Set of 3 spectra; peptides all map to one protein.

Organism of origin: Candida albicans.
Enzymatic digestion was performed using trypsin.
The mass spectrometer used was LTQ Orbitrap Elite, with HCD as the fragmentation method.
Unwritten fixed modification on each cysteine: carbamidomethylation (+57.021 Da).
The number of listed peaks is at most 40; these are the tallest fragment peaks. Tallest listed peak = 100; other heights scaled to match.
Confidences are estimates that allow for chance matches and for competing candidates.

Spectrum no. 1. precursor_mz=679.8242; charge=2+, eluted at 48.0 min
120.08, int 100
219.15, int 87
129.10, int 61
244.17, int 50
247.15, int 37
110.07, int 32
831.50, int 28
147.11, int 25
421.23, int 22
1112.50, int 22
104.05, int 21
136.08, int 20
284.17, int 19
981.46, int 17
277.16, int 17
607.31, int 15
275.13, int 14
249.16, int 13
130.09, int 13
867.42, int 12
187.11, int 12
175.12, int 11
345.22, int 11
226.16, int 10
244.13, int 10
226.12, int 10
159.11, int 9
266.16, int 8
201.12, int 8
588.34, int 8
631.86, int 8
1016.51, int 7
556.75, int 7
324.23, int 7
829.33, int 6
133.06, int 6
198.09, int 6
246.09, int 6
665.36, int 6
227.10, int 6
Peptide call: FVMNSDMIHHK
Match probability: 0.99
Fragment matches:
  104.05 imm. M
  110.07 imm. H
  120.08 imm. F
  129.10 y1-H2O
  130.09 y1-NH3
  147.11 y1
  219.15 a2
  246.09 int. MN
  247.15 b2
  266.16 y2-H2O
  275.13 int. HH
  284.17 y2
  421.23 y3
  556.75 y9++
  665.36 y5
  867.42 y7
  981.46 y8
  1112.50 y9

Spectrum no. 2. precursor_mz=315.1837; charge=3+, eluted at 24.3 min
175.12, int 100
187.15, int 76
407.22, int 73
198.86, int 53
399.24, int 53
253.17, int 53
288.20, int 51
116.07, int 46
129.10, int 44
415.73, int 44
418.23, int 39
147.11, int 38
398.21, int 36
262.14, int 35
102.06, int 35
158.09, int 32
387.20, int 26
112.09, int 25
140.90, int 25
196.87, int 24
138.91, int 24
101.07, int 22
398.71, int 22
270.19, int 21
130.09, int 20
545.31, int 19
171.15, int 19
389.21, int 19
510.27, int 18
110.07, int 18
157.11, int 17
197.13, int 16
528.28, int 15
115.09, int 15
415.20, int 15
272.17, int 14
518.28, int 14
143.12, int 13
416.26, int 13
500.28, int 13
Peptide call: IREEQLR
Match probability: 0.99
Fragment matches:
  101.07 imm. Q
  102.06 imm. E
  112.09 imm. R-NH3
  157.11 y1-H2O
  158.09 y1-NH3
  175.12 y1
  253.17 b2-NH3
  270.19 b2
  288.20 y2
  399.24 b3
  407.22 y6-NH3++
  415.20 int. REE
  415.73 y6++
  416.26 y3
  500.28 a4
  510.27 b4-H2O
  528.28 b4
  545.31 y4

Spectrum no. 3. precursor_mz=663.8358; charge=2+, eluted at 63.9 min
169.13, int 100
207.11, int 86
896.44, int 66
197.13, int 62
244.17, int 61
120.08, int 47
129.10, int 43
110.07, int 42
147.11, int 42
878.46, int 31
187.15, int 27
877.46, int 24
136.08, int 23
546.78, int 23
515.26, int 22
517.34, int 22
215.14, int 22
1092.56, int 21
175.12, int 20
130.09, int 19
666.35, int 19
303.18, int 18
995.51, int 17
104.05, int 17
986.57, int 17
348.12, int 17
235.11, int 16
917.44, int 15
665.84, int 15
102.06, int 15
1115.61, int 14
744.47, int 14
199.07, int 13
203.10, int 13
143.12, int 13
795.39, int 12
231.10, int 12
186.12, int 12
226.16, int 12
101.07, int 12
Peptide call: SFPVTESYTAPK
Match probability: 0.99
Fragment matches:
  102.06 imm. E
  120.08 imm. F
  129.10 y1-H2O
  130.09 y1-NH3
  136.08 imm. Y
  147.11 y1
  169.13 int. PV-CO
  197.13 int. PV
  203.10 int. TE-CO
  207.11 a2
  226.16 y2-H2O
  231.10 int. TE
  235.11 b2
  244.17 y2
  546.78 y10++
  666.35 y6
  795.39 y7
  896.44 y8
  995.51 y9
  1092.56 y10

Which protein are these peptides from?
C-22 sterol desaturase ERG5 (ERG5, G1UB11).

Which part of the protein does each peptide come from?
IREEQLR (345-351), SFPVTESYTAPK (396-407), FVMNSDMIHHK (475-485).

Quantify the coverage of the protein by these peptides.
The covered part amounts to 30 of 517 residues (6%).